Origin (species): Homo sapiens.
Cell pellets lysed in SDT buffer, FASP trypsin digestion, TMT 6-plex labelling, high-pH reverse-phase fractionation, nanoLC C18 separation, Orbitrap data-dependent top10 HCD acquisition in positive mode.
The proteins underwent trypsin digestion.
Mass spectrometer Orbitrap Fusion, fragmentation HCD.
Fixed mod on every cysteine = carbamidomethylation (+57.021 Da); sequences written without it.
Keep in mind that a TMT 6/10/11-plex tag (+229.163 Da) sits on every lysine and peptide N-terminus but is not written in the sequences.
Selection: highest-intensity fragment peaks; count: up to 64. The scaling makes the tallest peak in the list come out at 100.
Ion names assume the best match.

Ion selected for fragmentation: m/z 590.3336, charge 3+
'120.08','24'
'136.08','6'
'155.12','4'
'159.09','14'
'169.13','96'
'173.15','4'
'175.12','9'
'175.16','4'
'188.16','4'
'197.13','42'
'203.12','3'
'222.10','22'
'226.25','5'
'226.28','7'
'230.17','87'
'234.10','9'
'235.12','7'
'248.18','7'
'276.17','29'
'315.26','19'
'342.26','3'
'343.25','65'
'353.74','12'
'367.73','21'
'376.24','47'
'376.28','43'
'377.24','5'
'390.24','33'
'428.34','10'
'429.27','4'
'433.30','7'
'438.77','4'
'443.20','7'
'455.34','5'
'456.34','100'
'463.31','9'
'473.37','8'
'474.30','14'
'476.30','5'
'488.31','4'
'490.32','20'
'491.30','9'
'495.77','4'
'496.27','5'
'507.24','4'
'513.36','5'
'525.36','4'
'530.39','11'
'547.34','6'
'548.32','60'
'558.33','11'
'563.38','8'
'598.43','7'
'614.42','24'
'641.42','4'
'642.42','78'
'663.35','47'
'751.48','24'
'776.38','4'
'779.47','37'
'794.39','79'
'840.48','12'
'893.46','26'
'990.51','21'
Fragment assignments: y1 +K (376.28) | y2 +D (491.30) | y3 +G (548.32) | y4 +N[Deamidated] (663.35) | y5 +M (794.39) | y6 +V (893.46) | y7 +P (990.51) | b1 +L (343.25) | b2 +L (456.34) | b3 +W (642.42) | b4 +H (779.47) | b4 2+ (390.24) | b5 2+ +P (438.77) | b6 2+ +V (488.31) | y5-H2O (776.38) | a1 (315.26) | a2 (428.34) | a3 (614.42) | a4 (751.48) | PV-CO internal (169.13) | PV internal (197.13) | HP internal (235.12) | imm. W (159.09) | tag ion (230.17)
Match: LLWHPVMN[Deamidated]GDK - 0.99
Theoretical neutral mass: 1767.9748 Da
Mass error: +2.4 ppm
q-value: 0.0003
Species: Homo sapiens
Measured neutral mass: 1767.979 Da
Order taken from the database: none